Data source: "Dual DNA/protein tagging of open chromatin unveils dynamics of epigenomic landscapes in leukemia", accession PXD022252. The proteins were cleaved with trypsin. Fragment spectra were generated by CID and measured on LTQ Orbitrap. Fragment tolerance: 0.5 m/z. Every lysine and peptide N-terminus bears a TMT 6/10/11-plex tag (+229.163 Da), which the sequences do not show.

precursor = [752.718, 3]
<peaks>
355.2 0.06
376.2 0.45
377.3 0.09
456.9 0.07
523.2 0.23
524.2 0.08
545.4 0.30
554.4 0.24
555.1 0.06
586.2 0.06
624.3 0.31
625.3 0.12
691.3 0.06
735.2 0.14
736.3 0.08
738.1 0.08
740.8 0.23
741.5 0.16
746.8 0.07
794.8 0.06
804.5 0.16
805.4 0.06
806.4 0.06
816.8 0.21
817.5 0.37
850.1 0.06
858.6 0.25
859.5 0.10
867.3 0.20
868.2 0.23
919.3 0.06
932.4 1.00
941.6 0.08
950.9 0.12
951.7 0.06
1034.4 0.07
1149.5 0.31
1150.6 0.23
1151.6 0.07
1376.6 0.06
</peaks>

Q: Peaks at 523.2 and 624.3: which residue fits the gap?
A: The gap equals 101.1 and corresponds to threonine (T), which has a residue mass of 101.0.

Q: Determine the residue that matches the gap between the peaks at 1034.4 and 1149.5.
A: They sit 115.1 apart, and that matches aspartate (D) (residue mass 115.0).

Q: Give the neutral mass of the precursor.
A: Take the m/z, subtract 1.00728, multiply what remains by 3, and you get 2255.132 Da.

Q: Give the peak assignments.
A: 376.2 y1, 377.3 y1 iso1, 523.2 y2, 524.2 y2 iso1, 545.4 y7-18^2, 554.4 y7^2, 624.3 y3, 625.3 y3 iso1, 691.3 b4, 746.8 parent-18^3, 804.5 b5, 805.4 b5 iso1, 816.8 b12^2, 858.6 b13-18^2, 867.3 b13^2, 932.4 b14-18^2, 1034.4 b7, 1149.5 b8, 1150.6 b8 iso1

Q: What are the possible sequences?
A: SFNLLDDDPEQETFK, probability 99%

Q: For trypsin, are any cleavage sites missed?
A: Missed cleavages: none.

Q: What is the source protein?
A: DDB1- and CUL4-associated factor 17 (DCAF17, Q5H9S7), residues 411 to 425.

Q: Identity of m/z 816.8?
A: That peak, m/z 816.8, is b12^2: the first 12 residues (SFNLLDDDPEQE), charge 2+.